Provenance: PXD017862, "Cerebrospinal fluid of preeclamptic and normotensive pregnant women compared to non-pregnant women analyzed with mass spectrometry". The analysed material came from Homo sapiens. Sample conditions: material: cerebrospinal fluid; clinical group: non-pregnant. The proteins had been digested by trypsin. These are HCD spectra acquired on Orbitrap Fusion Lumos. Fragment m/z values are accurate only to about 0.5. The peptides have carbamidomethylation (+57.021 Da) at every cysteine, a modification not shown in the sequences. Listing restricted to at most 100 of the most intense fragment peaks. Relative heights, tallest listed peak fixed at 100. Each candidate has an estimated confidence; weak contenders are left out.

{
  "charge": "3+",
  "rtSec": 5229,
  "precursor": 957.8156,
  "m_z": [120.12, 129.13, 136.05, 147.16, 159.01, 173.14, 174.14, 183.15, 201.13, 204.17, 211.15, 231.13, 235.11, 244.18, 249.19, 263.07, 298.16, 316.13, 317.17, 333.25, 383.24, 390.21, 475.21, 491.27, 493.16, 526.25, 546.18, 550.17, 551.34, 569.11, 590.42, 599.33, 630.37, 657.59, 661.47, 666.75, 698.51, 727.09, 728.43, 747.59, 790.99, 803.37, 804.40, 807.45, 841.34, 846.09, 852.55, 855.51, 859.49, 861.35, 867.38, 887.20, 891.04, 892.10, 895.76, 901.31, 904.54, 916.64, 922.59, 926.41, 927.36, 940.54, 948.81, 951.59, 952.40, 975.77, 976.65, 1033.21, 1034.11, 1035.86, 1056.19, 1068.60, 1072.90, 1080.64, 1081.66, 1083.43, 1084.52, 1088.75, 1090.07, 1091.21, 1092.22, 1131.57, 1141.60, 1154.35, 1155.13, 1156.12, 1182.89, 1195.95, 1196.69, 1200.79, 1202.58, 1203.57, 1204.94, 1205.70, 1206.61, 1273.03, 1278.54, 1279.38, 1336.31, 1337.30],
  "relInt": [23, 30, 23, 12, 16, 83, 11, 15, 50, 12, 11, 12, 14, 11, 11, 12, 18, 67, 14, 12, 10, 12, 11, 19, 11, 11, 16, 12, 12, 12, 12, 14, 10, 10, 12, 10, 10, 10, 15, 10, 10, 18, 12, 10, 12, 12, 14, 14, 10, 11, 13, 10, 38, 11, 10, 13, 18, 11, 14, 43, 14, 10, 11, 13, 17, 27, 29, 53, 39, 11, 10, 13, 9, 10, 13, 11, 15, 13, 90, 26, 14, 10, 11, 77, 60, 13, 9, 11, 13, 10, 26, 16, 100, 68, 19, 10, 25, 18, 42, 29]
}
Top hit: SLDFTELDVAAEKIDRFMQ(deam)AVTGWK (0.90)
PTMs: deamidation on Q19
Chemical formula: C129H199N31O41S
Mass error: +3.1 ppm
Share of listed intensity explained: 42%
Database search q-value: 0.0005
Protein's organism: Homo sapiens
Observed mass: 2870.425 Da
Order not shown by the fragments: S1-L2, L7-V9, K13-R16, F17-Q19
What each peak is: 147.16: y1 +K; 333.25: y2 +W; 390.21: y3 +G; 491.27: y4 +T; 590.42: y5 +V; 661.47: y6 +A; 1068.60: y9 +FMQ(deam); 790.99: y13^2; 855.51: y14^2 +E; 891.04: y15^2 +A; 926.41: y16^2 +A; 1090.07: y19^2 +LDV; 1154.35: y20^2 +E; 1204.94: y21^2 +T; 1278.54: y22^2 +F; 1336.31: y23^2 +D; 201.13: b2 +SL; 316.13: b3 +D; 1141.60: b20^2; 129.13: y1-H2O; 183.15: b2-H2O; 298.16: b3-H2O; 173.14: a2; 727.09: y12^2 or y19^3; 120.12: Imm-F; 159.01: Imm-W